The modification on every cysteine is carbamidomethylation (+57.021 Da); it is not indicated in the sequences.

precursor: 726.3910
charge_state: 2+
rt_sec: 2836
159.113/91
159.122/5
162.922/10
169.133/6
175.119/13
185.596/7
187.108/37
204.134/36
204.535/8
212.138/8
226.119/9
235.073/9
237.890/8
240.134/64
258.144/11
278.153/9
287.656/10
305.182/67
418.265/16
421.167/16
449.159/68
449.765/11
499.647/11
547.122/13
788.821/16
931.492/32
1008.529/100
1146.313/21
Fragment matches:
204.134  y2 +GK
305.182  y3 +T
418.265  y4 +I
1008.529  y9
187.108  b2 +SV
159.113  a2
240.134  internal EK-H2O
258.144  internal EK
Best hit: SVEKGYLEQITGK
Match confidence: 0.90
Calculated monoisotopic mass: 1450.7668 Da; Matched intensity: 59%; Bond coverage: 5 of 12; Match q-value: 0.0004; Measured neutral mass: 1450.767 Da; Residues the ladder does not order: S1-V2, E3-K4, G5-Q9, G12-K13

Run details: Sample details: organism: Carassius carassius. The protease here was trypsin. Which instrument? Q Exactive.